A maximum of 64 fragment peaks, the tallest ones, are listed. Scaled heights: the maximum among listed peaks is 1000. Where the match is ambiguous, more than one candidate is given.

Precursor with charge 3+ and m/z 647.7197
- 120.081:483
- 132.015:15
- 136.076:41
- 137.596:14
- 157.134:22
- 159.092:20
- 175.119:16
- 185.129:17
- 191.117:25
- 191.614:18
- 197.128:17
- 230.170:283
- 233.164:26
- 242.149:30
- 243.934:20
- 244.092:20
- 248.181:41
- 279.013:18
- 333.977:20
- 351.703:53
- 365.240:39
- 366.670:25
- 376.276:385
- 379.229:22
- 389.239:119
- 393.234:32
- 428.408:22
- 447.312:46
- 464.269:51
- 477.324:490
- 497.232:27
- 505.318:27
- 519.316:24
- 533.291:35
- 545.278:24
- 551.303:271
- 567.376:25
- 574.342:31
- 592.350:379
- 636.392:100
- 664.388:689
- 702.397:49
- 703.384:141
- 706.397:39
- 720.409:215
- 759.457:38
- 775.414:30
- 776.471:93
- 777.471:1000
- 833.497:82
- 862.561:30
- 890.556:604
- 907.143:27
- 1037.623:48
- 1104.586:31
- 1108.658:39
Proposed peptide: (tmt)-YASIILFALQDTK(tmt) - secure
Modified residues: a TMT 6/10/11-plex tag on the N-terminus and a TMT 6/10/11-plex tag on K13
Chemical formula: C86[13C]8H151N17[15N]2O24
Theoretical neutral mass: 1940.1388 Da
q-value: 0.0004
Protein: Interferon-induced protein 44 (IFI44, Q8TCB0)
Location: 74-86
Protein's organism: Homo sapiens
Precursor neutral mass: 1940.137 Da
Fragment annotation:
mz,ion
120.08,F immonium
136.08,Y immonium
157.13,internal AL-CO
185.13,internal AL
230.17,cleaved tag
242.15,internal LQ
244.09,internal QD
351.70,y4-H2O++
365.24,a1
376.28,y1
393.23,b1
464.27,b2
477.32,y2
533.29,b3-H2O
551.30,b3
574.34,y3-H2O
592.35,y3
636.39,a4
664.39,b4
702.40,y4-H2O
703.38,y4-NH3
720.41,y4
759.46,b5-H2O
777.47,b5
833.50,y5
862.56,a6
890.56,b6
1037.62,b7
1108.66,b8

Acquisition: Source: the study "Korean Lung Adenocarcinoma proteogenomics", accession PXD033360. Sample: Homo sapiens. Conditions of this sample: material: lung tissue; clinical group: never-smoker lung adenocarcinoma without EGFR or ALK alteration; extract: tryptic peptides, high-pH reversed-phase fraction, global proteome; fraction: 5. Enzyme: trypsin. MS/MS on Q Exactive, fragmentation by HCD.